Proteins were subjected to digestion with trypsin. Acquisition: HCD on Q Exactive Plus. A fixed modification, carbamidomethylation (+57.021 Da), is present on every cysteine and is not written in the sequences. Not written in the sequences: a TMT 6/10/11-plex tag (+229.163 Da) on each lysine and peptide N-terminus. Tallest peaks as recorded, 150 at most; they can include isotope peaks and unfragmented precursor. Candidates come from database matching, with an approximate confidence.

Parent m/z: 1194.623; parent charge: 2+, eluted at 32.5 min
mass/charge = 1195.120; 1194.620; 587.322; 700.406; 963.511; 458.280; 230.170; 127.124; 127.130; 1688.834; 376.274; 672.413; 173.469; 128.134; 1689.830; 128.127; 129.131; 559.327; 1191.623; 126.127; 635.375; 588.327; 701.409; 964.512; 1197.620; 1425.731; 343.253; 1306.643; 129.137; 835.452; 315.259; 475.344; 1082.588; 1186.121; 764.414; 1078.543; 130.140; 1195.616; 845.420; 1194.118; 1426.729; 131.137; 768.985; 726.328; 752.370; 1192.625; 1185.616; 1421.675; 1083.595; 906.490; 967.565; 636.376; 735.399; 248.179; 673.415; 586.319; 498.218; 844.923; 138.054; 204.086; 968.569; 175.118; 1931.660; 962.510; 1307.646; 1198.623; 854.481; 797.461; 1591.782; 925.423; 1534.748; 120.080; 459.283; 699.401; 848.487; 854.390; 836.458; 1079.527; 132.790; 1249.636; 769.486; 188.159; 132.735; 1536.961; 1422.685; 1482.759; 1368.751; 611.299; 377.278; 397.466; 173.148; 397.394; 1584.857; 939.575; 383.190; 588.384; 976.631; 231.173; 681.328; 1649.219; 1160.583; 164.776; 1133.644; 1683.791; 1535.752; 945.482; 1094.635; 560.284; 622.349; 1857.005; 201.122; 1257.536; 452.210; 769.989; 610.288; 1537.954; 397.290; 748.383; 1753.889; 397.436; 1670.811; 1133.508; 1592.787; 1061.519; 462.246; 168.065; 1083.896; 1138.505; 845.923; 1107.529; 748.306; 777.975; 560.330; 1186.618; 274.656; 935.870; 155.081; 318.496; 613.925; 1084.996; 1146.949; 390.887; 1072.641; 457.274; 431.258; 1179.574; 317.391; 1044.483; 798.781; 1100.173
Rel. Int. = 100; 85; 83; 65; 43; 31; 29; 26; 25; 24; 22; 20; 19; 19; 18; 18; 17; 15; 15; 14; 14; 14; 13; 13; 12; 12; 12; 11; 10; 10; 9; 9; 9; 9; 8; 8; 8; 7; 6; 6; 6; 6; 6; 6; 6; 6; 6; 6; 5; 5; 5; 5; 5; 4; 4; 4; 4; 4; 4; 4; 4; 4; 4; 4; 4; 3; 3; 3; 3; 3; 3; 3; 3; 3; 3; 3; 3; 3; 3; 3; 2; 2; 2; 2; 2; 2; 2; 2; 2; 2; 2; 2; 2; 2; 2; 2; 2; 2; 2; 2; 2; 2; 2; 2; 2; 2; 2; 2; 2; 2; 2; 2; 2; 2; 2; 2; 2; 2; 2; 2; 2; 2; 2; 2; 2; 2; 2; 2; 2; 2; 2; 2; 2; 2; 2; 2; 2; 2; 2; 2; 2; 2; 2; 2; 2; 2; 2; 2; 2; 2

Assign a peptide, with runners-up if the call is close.
IDEIPGLDDLDGAAECVK (very high)

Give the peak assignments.
1195.120 is precursor 2+ isotope; 1194.620 is precursor 2+; 587.322 is b3; 700.406 is b4; 963.511 is y7; 458.280 is b2; 230.170 is cleaved tag; 127.124 is reporter ion; 127.130 is reporter ion; 1688.834 is y14; 376.274 is y1; 672.413 is a4; 128.134 is reporter ion; 1689.830 is y14 isotope; 128.127 is reporter ion; 129.131 is reporter ion; 559.327 is a3; 1191.623 is y9; 126.127 is reporter ion; 635.375 is y3; 588.327 is b3 isotope; 701.409 is b4 isotope; 964.512 is y7 isotope; 1197.620 is b9; 1425.731 is b11; 343.253 is b1; 1306.643 is y10; 129.137 is reporter ion; 835.452 is y5; 315.259 is a1; 475.344 is y2; 1082.588 is b8; 1186.121 is precursor-H2O 2+ isotope; 764.414 is y4; 1078.543 is y8; 130.140 is reporter ion; 1195.616 is precursor 2+ 2nd isotope; 845.420 is y14 2+ isotope; 1426.729 is b11 isotope; 131.137 is reporter ion; 1192.625 is y9 isotope; 1185.616 is precursor-H2O 2+; 1421.675 is y11; 1083.595 is b8 isotope; 906.490 is y6; 967.565 is b7; 636.376 is y3 isotope; 673.415 is a4 isotope; 498.218 is internal-PGLDD; 844.923 is y14 2+; 968.569 is b7 isotope; 1307.646 is y10 isotope; 1198.623 is b9 isotope; 854.481 is b6; 797.461 is b5; 1591.782 is y13; 1534.748 is y12; 459.283 is b2 isotope; 836.458 is y5 isotope; 1422.685 is y11 isotope; 1482.759 is b12; 611.299 is internal-PGLDDL; 377.278 is y1 isotope; 939.575 is a7; 383.190 is internal-PGLD; 231.173 is cleaved tag isotope; 1535.752 is y12 isotope; 1670.811 is y14-H2O; 1592.787 is y13 isotope; 1061.519 is y8-NH3; 845.923 is y14 2+ 2nd isotope; 560.330 is a3 isotope; 1186.618 is precursor-H2O 2+ 2nd isotope; 155.081 is internal-PG

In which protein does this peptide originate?
Infection structure specific protein (CTHT_0035400, G0S6S2, Chaetomium thermophilum), residues 43 to 60.

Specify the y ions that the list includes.
y1, y2, y3, y4, y5, y6, y7, y8, y9, y10, y11, y12, y13 and y14.

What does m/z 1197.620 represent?
m/z 1197.620 corresponds to b9, i.e. the first 9 residues (IDEIPGLDD), charge 1+.

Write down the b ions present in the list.
b1, b2, b3, b4, b5, b6, b7, b8, b9, b11 and b12.